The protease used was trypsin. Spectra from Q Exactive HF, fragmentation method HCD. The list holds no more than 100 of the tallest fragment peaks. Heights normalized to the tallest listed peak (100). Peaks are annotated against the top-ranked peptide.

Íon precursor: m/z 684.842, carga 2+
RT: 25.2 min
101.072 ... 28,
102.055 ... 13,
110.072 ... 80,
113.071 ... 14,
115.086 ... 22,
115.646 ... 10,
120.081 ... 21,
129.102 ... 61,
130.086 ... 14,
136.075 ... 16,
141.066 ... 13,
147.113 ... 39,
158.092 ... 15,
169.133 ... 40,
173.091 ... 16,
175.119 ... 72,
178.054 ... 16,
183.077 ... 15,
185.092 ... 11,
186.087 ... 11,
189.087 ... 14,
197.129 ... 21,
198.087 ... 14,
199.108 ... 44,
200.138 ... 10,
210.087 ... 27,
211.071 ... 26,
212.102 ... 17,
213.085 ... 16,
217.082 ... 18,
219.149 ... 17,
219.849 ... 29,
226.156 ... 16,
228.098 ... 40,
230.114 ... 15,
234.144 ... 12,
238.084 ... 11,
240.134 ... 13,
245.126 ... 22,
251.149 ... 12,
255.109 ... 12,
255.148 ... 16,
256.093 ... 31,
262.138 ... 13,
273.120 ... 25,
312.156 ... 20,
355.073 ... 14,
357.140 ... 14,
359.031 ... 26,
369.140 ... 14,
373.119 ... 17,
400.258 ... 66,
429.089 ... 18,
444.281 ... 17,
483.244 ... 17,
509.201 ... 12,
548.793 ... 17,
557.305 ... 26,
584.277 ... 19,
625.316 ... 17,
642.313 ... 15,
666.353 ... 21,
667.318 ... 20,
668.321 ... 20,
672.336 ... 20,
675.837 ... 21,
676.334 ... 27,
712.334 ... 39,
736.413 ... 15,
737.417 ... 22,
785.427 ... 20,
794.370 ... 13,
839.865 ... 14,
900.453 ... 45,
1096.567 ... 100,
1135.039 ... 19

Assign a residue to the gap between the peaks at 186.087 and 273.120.
The gap is 87.033, which matches serine (S), residue mass 87.032.

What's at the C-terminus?
Lysine, written K.

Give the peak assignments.
mz,ion
147.11,y(1)+
557.31,y(5)+
672.34,y(6)+
785.43,y(7)+
900.45,y(8)+
1096.57,y(10)+
548.79,y(10)++
186.09,b(1)+
273.12,b(2)+
584.28,b(5)+
129.10,y(1)-H2O+
130.09,y(1)-NH3+
255.11,b(2)-H2O+
256.09,b(2)-NH3+
794.37,b(7)-H2O+
158.09,a(1)+
245.13,a(2)+
675.84,prec-H2O++
676.33,prec-NH3++
312.16,int(PVD)
101.07,immonium Q
110.07,immonium H

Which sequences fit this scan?
(+57.02)-QSPVDIDTHTAK - fairly confident

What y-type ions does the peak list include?
y1, y5, y6, y7, y8 and y10.

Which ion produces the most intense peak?
That's y(10)+ at m/z 1096.567, in other words the last 10 residues (PVDIDTHTAK), charge 1+.

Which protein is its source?
Carbonic anhydrase 2 (CA2, P00918), residues 28 to 39.

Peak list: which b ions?
b1, b2 and b5.